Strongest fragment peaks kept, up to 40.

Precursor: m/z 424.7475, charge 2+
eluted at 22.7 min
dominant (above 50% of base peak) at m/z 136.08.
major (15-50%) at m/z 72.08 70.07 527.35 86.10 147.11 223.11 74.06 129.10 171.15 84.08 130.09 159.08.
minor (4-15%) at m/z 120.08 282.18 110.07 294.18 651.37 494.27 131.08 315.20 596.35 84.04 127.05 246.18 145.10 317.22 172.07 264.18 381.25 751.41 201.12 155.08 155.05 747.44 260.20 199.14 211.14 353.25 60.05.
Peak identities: [(147.11, "y1 +K"), (246.18, "y2 +V"), (317.22, "y3 +A"), (527.35, "y5 +PL"), (264.18, "y5^2"), (747.44, "y7 +GY"), (159.08, "b2 +TG"), (129.10, "y1-H2O"), (130.09, "y1-NH3"), (74.06, "a1"), (131.08, "a2"), (211.14, "PL internal"), (282.18, "PLA internal"), (381.25, "PLAV internal"), (70.07, "P immonium"), (72.08, "V immonium"), (84.08, "K-NH3 immonium"), (86.10, "L/I immonium"), (136.08, "Y immonium")]
Candidates, best first:
#1 TGYPLAVK (confidence 99%)
PTMs: none | Formula: C40H65N9O11 | Share of listed intensity explained: 70% | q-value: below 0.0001 | From protein: Ubiquitin carboxyl-terminal hydrolase (NEZAVI_LOCUS6695, A0A9P0H709) | Residues: 235-242 | Organism: Nezara viridula | Measured neutral mass: 847.480 Da | Residues whose order the peaks leave open: P4-L5

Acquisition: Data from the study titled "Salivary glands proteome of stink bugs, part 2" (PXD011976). Sample: Nezara viridula. Experimental condition: material: salivary glands; sex and stage: mature female; extract: soluble protein extract, trypsin digest. The sample was digested using trypsin. Mass spectrometer: Q Exactive Plus.